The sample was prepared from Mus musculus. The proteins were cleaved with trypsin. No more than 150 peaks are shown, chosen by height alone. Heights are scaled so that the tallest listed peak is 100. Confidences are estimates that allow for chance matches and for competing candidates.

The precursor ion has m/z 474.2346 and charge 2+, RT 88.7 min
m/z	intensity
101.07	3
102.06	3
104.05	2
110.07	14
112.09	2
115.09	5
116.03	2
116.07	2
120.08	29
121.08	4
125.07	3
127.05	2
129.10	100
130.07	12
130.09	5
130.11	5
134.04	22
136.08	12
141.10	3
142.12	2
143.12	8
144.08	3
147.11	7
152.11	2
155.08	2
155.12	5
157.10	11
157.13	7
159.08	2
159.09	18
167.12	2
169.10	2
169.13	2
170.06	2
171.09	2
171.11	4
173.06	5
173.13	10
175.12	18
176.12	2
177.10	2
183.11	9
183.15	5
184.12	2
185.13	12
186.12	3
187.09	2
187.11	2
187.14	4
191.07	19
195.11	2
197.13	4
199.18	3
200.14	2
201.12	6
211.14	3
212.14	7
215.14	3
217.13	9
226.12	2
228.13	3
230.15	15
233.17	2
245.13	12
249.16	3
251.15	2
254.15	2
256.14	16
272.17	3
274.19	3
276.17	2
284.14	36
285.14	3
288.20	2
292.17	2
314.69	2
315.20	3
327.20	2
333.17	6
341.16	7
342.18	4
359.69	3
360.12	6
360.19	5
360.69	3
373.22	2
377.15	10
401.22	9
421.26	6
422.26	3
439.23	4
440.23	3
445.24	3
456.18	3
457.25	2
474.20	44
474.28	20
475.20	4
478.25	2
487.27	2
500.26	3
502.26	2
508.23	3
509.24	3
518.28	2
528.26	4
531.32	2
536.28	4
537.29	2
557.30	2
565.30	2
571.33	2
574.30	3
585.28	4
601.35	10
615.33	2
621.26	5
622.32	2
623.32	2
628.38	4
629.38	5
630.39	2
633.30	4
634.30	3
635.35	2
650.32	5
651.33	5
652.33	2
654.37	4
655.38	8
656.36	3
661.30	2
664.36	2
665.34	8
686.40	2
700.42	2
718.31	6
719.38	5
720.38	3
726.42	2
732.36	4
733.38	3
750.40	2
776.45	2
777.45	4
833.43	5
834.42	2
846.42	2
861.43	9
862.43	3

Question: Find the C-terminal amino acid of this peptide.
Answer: Residue: aspartate (D).

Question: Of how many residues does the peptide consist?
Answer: It has 8 residues.

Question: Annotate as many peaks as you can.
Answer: [(116.03, "y(1)-18"), (120.08, "immonium F"), (121.08, "immonium F M+1"), (134.04, "y(1)"), (159.09, "immonium W"), (173.06, "y(2)-18"), (191.07, "y(2)"), (212.14, "b(2)-18"), (230.15, "b(2)"), (327.20, "b(3)"), (341.16, "int PWG"), (342.18, "int PFP"), (373.22, "int KPF"), (377.15, "y(3)"), (456.18, "y(4)-18"), (457.25, "b(4)-17"), (528.26, "int PFPW"), (571.33, "b(5)"), (585.28, "int PFPWG"), (621.26, "y(5)"), (718.31, "y(6)"), (846.42, "y(7)")]

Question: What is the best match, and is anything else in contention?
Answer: TKPFPWGD
Posterior probability: 0.98

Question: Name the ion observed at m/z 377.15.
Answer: The m/z 377.15 peak is y(3), meaning the last 3 residues (WGD), charge 1+.

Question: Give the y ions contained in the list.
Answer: y1, y2, y3, y5, y6 and y7.